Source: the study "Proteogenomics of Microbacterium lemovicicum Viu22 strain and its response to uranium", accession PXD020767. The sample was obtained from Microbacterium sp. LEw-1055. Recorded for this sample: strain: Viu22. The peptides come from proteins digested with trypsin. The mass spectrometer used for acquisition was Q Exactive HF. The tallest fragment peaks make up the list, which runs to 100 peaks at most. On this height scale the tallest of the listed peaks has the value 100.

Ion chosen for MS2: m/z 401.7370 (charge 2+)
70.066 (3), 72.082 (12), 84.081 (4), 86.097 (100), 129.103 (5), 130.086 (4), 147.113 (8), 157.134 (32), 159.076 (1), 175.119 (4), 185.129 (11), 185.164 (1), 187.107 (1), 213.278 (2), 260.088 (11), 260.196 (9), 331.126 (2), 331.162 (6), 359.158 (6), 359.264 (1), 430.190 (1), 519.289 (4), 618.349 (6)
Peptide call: LASGDVIK
Est. probability: 95%
Other contenders: none
Modified residues: none; Molecular formula: C35H63N9O12; Calculated mass: 801.4596 Da; Precursor error: -0.2 ppm; Share of listed intensity explained: 90%; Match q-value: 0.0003
Peak labels: 86.097 [immonium L/I], 157.134 [a2], 72.082 [immonium V], 260.088 [internal-SGD], 185.129 [b2], 260.196 [y2], 147.113 [y1], 359.158 [internal-SGDV], 618.349 [y6], 129.103 [y1-H2O], 84.081 [immonium K-NH3], 130.086 [y1-NH3], 331.126 [internal-ASGD], 159.076 [internal-AS], 359.264 [y3]